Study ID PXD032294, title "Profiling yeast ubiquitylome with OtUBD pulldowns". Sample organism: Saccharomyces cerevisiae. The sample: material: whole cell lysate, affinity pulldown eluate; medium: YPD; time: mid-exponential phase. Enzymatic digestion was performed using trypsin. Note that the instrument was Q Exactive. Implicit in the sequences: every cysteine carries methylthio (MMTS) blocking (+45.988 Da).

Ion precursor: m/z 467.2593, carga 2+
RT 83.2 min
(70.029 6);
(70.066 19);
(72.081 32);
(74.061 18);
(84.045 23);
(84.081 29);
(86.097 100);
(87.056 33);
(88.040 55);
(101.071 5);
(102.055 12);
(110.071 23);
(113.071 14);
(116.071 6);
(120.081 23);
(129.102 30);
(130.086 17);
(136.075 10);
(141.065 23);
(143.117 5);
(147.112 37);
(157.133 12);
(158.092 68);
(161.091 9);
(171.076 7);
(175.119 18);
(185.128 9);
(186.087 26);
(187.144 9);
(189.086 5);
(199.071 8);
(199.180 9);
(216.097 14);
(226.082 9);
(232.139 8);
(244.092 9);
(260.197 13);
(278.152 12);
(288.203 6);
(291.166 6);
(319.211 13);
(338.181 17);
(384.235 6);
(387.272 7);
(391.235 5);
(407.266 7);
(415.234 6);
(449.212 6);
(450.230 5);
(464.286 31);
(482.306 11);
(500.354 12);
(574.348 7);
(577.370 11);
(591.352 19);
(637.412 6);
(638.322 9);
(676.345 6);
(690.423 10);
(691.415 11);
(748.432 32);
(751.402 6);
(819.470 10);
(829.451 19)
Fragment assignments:
84.081,immonium K-NH3
86.097,immonium L/I
87.056,a1
120.081,immonium F
129.102,y1-H2O
130.086,y1-NH3
147.112,y1
158.092,a2
186.087,b2
226.082,b3-NH3
260.197,y2
407.266,y3
464.286,y4
577.370,y5
691.415,y6
748.432,y7
819.470,y8
Best hit: NAGNIGFLK, 99%
Matched intensity: 46% | Protein match: Vacuolar import and degradation protein 27 (VID27, P40157) | Position in protein: 641-649 | Protein's organism: Saccharomyces cerevisiae